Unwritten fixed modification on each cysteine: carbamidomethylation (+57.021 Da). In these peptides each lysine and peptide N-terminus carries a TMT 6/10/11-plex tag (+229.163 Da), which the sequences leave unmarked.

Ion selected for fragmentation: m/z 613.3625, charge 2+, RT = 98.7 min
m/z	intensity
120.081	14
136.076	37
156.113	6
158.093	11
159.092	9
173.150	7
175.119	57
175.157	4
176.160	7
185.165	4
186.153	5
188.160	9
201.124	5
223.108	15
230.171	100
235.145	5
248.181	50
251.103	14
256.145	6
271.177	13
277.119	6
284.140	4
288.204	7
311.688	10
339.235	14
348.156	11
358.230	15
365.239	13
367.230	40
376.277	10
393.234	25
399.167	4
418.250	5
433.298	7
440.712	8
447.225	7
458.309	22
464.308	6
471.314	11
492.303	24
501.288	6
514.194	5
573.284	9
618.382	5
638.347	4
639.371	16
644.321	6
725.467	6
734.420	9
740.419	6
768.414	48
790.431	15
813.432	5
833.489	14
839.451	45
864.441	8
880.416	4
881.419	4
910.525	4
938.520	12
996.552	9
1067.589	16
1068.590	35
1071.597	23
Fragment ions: 120.081 = imm(F), 136.076 = imm(Y), 158.093 = y1-NH3, 175.119 = y1, 230.171 = intact tag, 271.177 = y2-NH3, 288.204 = y2, 348.156 = int FEA, 365.239 = a1, 393.234 = b1, 447.225 = int VFEA, 458.309 = y4, 464.308 = a2, 492.303 = b2, 639.371 = b3, 734.420 = y6, 740.419 = a4, 768.414 = b4, 833.489 = y7, 839.451 = b5, 910.525 = a6, 938.520 = b6
ID: YVFEAVIR - secure, 99%
Modified residues: only the fixed ones | Elemental formula: C56[13C]4H93N12[15N]O14 | Calculated mass: 1224.7069 Da | Error: +2.9 ppm | Share of listed intensity explained: 53% | From protein: Gigaxonin (Gan, Q8CA72) | Location: 194-201 | Taxon: Mus musculus | Neutral mass: 1224.710 Da

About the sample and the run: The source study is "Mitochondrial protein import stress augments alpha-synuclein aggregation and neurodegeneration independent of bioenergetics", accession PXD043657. The sample material stems from Mus musculus. Conditions of this sample: material: spinal cord, Triton X-100 insoluble fraction; extract: 0.5% Triton X-100 insoluble fraction. Protease used: trypsin. Instrument of acquisition: Orbitrap Fusion Lumos.